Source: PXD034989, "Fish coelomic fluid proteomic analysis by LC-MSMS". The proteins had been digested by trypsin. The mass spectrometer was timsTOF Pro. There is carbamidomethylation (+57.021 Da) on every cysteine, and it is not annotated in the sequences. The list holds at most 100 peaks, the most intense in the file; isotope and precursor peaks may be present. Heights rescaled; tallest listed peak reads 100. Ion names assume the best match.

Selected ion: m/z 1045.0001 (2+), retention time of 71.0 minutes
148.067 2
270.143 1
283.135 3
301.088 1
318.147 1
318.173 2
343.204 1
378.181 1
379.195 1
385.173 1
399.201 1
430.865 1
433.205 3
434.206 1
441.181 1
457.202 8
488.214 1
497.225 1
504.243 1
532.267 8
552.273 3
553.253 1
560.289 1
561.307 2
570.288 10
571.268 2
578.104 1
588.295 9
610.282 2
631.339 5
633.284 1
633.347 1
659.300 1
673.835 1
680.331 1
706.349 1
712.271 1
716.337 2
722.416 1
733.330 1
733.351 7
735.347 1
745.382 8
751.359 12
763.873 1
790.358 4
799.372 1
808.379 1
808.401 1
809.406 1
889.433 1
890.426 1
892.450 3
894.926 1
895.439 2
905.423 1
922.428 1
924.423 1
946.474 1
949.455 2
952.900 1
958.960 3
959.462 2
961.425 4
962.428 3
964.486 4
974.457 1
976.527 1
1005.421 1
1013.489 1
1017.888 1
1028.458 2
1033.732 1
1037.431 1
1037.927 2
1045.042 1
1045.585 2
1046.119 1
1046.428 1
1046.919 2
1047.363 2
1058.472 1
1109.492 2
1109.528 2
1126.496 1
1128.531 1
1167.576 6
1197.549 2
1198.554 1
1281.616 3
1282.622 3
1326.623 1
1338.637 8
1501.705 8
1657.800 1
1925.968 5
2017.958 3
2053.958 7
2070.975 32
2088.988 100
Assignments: 318.173 y3 +GNK | 433.205 y4 +D | 532.267 y5 +V | 631.339 y6 +V | 745.382 y7 +N | 892.450 y8 +F | 1167.576 y11 +GFA | 1281.616 y12 +N | 1338.637 y13 +G | 1501.705 y14 +Y | 894.926 y17^2 +SSL | 958.960 y18^2 +Q | 2017.958 y19 +T | 588.295 b6 | 751.359 b7 +Y | 808.379 b8 +G | 922.428 b9 +N | 1197.549 b12 +GFA | 946.474 y9-NH3 | 283.135 b3-H2O | 457.202 b5-H2O | 570.288 b6-H2O | 571.268 b6-NH3 | 733.351 b7-H2O | 961.425 b10-H2O | 1109.492 b11-NH3 | 1326.623 b13-H2O | 2088.988 prec | 434.206 y4 13C | 959.462 y18^2 13C | 962.428 b10-H2O 13C | 1198.554 b12 13C | 1282.622 y12 13C
Top hit: ATQSSLYGNGFAFNVVDGNK
Reliability: 0.99
Molecular formula: C92H137N25O31
Theoretical neutral mass: 2087.9912 Da
Protein: Fucolectin-3-like (LOC113115883, A0A6P6R356)
Location: 184-203
Precursor neutral mass: 2087.986 Da
Residues the ladder does not order: S4-L6, G10-A12, G18-K20